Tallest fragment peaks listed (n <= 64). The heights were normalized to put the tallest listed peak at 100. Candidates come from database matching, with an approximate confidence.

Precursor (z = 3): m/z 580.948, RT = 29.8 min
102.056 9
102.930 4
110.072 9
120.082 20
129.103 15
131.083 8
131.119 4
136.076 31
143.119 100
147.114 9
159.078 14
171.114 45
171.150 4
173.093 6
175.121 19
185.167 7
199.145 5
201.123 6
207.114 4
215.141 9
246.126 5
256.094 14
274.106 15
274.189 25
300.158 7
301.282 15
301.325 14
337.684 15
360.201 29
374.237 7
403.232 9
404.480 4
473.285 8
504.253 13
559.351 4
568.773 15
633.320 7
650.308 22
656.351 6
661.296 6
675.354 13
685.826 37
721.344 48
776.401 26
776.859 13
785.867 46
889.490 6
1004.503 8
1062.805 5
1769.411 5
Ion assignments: 143.119 (a2) | 721.344 (y12++) | 785.867 (y13++) | 171.114 (b2) | 685.826 (y11++) | 136.076 (Imm-Y) | 274.189 (y2) | 650.308 (y10++) | 120.082 (Imm-F) | 175.121 (y1) | 337.684 (y5++) | 568.773 (y9++) | 776.859 (y13-H2O++) | 504.253 (y8++) | 102.056 (Imm-E) | 403.232 (y3) | 300.158 (b3) | 656.351 (y5-H2O) | 661.296 (b12-NH3++)
Sequence: GLEAAYEFADRDEVR, probability 0.99
Modified residues: none | Formula: C75H113N21O27 | Share of listed intensity explained: 63% | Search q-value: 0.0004 | Protein match: Interstitial collagenase (MMP1, P03956) | Location: 327-341 | Measured neutral mass: 1739.822 Da | Termini: one end was not made by the enzyme | Order not shown by the fragments: G1-L2, F8-D10, R11-D12

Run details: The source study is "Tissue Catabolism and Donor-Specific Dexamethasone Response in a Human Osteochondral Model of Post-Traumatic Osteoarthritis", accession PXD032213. Species of origin: Homo sapiens. The sample: material: explant culture medium; clinical group: normal (Collins grade 0-1); treatment: mechanical injury + TNF-alpha/IL-6/sIL-6R; dose: 60% strain impact; 25 ng/mL TNF-alpha + 50 ng/mL IL-6 + 250 ng/mL sIL-6R; time: pooled medium days 3-21; medium: low-glucose phenol red-free DMEM. Digestion of the proteins employed trypsin. Mass spectrometer: Q Exactive HF-X. Fragmentation method: HCD.